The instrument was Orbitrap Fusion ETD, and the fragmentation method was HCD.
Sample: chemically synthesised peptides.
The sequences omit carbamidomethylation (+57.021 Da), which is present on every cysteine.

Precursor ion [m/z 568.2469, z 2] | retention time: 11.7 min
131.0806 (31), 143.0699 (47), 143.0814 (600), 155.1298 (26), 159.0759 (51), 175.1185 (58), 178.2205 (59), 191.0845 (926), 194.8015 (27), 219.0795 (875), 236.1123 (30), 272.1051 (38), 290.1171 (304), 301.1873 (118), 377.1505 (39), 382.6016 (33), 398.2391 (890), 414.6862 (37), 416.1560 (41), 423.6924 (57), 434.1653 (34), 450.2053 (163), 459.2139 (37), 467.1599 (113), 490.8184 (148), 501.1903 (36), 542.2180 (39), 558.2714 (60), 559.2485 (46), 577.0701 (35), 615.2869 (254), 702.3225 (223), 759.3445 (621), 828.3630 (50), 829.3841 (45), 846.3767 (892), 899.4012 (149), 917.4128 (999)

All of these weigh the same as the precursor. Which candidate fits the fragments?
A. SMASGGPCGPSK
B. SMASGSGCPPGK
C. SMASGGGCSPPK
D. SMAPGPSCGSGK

Option B.

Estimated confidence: secure
Peak assignments: internal-AS-CO (131.0806) | internal-AS (159.0759) | a2 (191.0845) | b2 (219.0795) | b3-H2O (272.1051) | b3 (290.1171) | y3 (301.1873) | b4 (377.1505) | y4 (398.2391) | y9-H2O 2+ (414.6862) | b5-H2O (416.1560) | y9 2+ (423.6924) | b5 (434.1653) | y10-H2O 2+ (450.2053) | y10 2+ (459.2139) | y5 (558.2714) | y6 (615.2869) | y7 (702.3225) | y8 (759.3445) | y9-H2O (828.3630) | y9 (846.3767) | y10-H2O (899.4012) | y10 (917.4128)